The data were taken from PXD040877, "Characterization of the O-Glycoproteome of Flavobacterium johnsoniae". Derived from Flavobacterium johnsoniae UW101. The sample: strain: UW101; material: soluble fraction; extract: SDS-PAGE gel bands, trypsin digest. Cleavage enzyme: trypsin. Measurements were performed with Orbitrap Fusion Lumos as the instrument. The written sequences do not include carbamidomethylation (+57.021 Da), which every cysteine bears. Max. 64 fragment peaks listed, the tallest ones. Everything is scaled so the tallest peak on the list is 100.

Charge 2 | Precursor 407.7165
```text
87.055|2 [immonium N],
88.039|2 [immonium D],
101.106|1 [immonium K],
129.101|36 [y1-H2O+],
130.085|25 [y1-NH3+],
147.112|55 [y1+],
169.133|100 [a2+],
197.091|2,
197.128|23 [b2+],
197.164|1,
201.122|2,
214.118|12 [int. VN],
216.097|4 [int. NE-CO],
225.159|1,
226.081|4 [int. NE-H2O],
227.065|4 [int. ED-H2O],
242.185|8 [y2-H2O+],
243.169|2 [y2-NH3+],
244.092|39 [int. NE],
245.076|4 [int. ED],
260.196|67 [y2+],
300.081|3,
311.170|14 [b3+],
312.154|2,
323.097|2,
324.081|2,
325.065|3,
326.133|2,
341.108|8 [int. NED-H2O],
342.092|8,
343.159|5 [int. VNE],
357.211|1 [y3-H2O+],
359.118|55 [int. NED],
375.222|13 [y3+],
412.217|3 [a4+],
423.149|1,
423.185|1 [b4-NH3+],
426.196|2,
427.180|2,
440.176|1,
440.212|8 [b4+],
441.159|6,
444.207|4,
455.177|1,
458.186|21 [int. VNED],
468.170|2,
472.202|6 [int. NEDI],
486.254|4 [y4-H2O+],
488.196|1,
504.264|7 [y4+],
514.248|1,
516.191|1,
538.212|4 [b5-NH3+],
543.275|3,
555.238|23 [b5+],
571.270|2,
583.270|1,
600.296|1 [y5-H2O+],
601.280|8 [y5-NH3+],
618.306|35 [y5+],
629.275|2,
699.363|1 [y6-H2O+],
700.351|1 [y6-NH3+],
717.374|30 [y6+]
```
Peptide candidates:
1. PVNEDIK (99%)
Precursor error: -5.9 ppm | Matched intensity: 92% | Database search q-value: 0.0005 | Protein match: RagB/SusD domain protein (Fjoh_1561, A5FJL9) | Protein positions: 388-394 | Neutral mass: 813.418 Da | Residues whose order the peaks leave open: none